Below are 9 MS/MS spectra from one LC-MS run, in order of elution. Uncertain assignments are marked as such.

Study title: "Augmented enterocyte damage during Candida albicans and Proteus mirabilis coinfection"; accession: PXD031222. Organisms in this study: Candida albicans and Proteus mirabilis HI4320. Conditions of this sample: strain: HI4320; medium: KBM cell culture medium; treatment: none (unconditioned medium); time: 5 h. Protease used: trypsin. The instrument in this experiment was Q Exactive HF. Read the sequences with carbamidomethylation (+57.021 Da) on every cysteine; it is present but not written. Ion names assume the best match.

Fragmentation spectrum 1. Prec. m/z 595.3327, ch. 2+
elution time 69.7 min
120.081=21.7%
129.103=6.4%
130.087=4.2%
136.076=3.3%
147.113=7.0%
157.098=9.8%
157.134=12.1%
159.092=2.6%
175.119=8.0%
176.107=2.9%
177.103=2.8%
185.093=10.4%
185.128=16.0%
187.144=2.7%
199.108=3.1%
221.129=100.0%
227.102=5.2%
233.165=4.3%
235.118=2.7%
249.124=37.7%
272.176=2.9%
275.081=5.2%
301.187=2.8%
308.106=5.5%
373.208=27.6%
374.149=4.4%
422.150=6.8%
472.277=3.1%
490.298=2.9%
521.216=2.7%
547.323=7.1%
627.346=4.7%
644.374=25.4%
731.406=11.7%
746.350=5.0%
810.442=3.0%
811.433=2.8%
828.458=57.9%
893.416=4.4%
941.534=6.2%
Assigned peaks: 175.119: y1, 490.298: y4, 547.323: y5, 644.374: y6, 731.406: y7, 828.458: y8, 249.124: b2, 627.346: y6-NH3, 810.442: y8-H2O, 811.433: y8-NH3, 221.129: a2, 157.098: internal PS-CO, 185.093: internal PS, 120.081: imm. F
Proposed sequence: TFLPSPGTITR
Assignment confidence: 0.99
Monoisotopic mass: 1188.6503 Da | Neutral mass: 1188.651 Da
Probably co-isolated: IALFCNVPEK, 2+, precursor 595.82. Ions: 147.113: y1, 185.128: b2, 373.208: y3, 472.277: y4, 746.350: y6, 893.416: y7

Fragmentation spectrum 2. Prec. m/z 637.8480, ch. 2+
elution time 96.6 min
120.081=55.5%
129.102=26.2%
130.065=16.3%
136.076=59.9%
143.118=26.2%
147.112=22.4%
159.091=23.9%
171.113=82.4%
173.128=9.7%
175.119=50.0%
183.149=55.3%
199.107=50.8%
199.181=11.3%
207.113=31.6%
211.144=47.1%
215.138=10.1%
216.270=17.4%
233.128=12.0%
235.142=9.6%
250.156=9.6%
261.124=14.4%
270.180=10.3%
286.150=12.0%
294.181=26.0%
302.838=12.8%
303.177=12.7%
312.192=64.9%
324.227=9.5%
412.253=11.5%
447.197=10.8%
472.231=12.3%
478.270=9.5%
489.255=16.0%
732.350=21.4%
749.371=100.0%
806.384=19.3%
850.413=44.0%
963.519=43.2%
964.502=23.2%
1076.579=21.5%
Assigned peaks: 175.119: y1, 303.177: y2, 489.255: y3, 749.371: y5, 850.413: y6, 1076.579: y8, 199.107: b2, 312.192: b3, 286.150: y2-NH3, 472.231: y3-NH3, 732.350: y5-NH3, 294.181: b3-H2O, 171.113: a2, 183.149: internal PL-CO, 211.144: internal PL, 215.138: internal LT, 233.128: internal PY-CO, 261.124: internal PY, 324.227: internal PLL, 136.076: imm. Y, 159.091: imm. W
Proposed sequence: TPLLTPYWQR
Assignment confidence: 0.99
Monoisotopic mass: 1273.6819 Da | Neutral mass: 1273.681 Da

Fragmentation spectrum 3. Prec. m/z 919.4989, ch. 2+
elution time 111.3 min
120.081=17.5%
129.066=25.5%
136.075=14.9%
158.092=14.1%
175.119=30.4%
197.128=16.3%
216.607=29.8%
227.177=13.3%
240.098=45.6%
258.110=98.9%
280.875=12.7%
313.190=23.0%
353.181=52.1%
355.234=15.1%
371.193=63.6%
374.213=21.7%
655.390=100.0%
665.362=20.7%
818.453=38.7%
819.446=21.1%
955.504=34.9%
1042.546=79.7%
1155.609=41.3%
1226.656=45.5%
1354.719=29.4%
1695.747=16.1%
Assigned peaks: 175.119: y1, 374.213: y3, 655.390: y6, 818.453: y7, 955.504: y8, 1042.546: y9, 1155.609: y10, 1226.656: y11, 1354.719: y12, 258.110: b2, 371.193: b3, 158.092: y1-NH3, 240.098: b2-H2O, 353.181: b3-H2O, 665.362: b6-H2O, 227.177: internal LL, 313.190: internal LQA, 355.234: internal QLL, 136.075: imm. Y
Proposed sequence: EQLLQAISHYPALAQR
Assignment confidence: 0.99
Monoisotopic mass: 1836.9846 Da | Neutral mass: 1836.983 Da

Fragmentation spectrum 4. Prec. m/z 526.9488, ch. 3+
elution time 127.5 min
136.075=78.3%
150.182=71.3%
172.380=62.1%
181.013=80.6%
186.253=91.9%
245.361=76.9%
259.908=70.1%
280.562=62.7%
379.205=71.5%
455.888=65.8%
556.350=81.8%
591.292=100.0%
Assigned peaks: 379.205: y3, 591.292: y5, 136.075: imm. Y
Proposed sequence: YPFKPLELPDGFR
Assignment confidence: 0.60
Neutral mass: 1577.825 Da

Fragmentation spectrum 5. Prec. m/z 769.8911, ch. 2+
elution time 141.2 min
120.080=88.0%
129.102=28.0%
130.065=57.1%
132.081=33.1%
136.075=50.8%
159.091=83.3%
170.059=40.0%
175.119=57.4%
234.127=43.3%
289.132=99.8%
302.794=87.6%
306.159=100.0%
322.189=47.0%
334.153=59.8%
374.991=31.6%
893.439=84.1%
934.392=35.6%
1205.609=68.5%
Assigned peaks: 175.119: y1, 322.189: y2, 893.439: y7, 1205.609: y10, 334.153: b2, 306.159: a2, 120.080: imm. F, 159.091: imm. W
Proposed sequence: WFAQLSENQIFR
Assignment confidence: 0.90
Monoisotopic mass: 1537.7678 Da | Neutral mass: 1537.768 Da

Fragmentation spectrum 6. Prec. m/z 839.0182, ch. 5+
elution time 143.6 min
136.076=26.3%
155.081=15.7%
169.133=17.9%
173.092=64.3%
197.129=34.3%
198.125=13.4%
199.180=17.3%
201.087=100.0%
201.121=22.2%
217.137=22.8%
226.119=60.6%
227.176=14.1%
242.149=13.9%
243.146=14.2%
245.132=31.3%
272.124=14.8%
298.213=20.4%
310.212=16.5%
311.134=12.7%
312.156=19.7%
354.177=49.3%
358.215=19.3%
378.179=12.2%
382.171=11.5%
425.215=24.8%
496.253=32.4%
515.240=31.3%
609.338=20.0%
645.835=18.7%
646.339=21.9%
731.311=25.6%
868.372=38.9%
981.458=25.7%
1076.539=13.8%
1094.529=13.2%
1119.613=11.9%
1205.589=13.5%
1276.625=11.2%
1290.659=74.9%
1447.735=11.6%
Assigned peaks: 378.179: y3, 515.240: y4, 731.311: y6, 868.372: y7, 981.458: y8, 1094.529: y9, 1290.659: y11, 645.835: y11²⁺, 201.087: b2, 272.124: b3, 201.121: y2-NH3, 1076.539: y9-H2O, 173.092: a2, 169.133: internal VP-CO, 197.129: internal VP, 198.125: internal PQ-CO, 199.180: internal IL-CO, 226.119: internal PQ, 227.176: internal IL, 242.149: internal LGA, 298.213: internal AIL, 310.212: internal PVI, 354.177: internal PQQ, 425.215: internal APQQ, 496.253: internal PQQAA, 609.338: internal PQQAAI, 136.076: imm. Y, 646.339: y11²⁺+i
Proposed sequence: AEAPQQAAILGAISGAHHVHQMAEYYGVPVILHTDHCAK
Assignment confidence: 0.60
Neutral mass: 4190.055 Da

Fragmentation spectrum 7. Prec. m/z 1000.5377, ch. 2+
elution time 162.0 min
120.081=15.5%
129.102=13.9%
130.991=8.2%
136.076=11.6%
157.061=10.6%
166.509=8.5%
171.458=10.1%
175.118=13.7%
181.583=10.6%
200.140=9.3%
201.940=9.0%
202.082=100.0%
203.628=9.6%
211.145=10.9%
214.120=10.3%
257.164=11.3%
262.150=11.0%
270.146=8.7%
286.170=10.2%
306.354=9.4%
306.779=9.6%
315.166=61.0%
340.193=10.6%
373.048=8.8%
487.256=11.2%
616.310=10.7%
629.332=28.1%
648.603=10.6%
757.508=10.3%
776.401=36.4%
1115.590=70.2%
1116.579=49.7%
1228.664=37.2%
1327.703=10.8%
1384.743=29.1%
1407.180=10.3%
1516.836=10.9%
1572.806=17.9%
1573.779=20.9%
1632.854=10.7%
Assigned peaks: 175.118: y1, 262.150: y2, 629.332: y6, 776.401: y7, 1115.590: y10, 1228.664: y11, 1384.743: y13, 1572.806: y15, 202.082: b2, 315.166: b3, 616.310: b6, 211.145: internal LP, 487.256: internal PLEF, 120.081: imm. F
Proposed sequence: SNLIGMGVLPLEFPNGVSR
Assignment confidence: 0.99
Monoisotopic mass: 1999.0561 Da | Neutral mass: 1999.061 Da

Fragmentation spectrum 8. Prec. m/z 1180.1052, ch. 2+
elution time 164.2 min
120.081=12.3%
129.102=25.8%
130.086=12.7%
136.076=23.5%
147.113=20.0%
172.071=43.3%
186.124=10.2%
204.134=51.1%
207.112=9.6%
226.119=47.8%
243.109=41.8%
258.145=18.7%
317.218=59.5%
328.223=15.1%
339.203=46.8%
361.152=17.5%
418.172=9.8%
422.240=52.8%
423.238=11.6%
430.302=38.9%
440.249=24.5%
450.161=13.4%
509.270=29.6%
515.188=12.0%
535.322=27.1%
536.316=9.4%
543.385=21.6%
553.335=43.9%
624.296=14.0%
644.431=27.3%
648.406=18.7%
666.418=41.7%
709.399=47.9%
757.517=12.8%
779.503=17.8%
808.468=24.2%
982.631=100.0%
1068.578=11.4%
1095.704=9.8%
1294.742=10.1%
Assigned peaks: 147.113: y1, 204.134: y2, 317.218: y3, 430.302: y4, 543.385: y5, 644.431: y6, 757.517: y7, 982.631: y9, 1095.704: y10, 172.071: b2, 243.109: b3, 129.102: y1-H2O, 130.086: y1-NH3, 186.124: y2-H2O, 226.119: internal PQ, 328.223: internal LTL, 339.203: internal IPQ, 440.249: internal PQLT, 450.161: internal YGND, 553.335: internal PQLTL, 666.418: internal PQLTLI, 136.076: imm. Y
Proposed sequence: GNAYGNDSGQWNIPQLTLILGK
Assignment confidence: 0.99
Monoisotopic mass: 2358.1968 Da | Neutral mass: 2358.196 Da
Probably co-isolated: RPQVLDVPYLLSIQLDSFQK, 2+, precursor 1180.16. Ions: 422.240: y3, 509.270: y4, 624.296: y5, 709.399: b6, 808.468: b7, 1068.578: b9, 1294.742: b11

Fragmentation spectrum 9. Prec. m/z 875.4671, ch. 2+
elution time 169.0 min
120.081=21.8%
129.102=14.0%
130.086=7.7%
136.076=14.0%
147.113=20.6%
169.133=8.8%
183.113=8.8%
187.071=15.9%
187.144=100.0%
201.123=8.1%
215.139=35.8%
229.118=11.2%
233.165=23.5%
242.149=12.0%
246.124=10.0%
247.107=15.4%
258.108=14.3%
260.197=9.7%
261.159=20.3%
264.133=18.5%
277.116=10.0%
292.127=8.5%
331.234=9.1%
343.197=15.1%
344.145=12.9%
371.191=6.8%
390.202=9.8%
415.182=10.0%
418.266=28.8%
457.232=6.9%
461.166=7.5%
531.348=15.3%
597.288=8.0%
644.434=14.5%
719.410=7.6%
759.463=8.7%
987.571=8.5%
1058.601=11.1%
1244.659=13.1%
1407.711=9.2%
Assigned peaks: 147.113: y1, 260.197: y2, 331.234: y3, 418.266: y4, 531.348: y5, 644.434: y6, 759.463: y7, 987.571: y9, 1058.601: y10, 1244.659: y12, 215.139: b2, 343.197: b3, 129.102: y1-H2O, 130.086: y1-NH3, 187.144: a2, 183.113: internal LS-H2O, 187.071: internal GE, 201.123: internal LS, 229.118: internal LD, 242.149: internal LQ, 258.108: internal GEA, 264.133: internal QY-CO, 292.127: internal QY, 344.145: internal LDD, 371.191: internal GEAL, 415.182: internal ALDD, 457.232: internal LDDL, 136.076: imm. Y
Proposed sequence: TLQYGEALDDLLSAIK
Assignment confidence: 0.99
Monoisotopic mass: 1748.9196 Da | Neutral mass: 1748.920 Da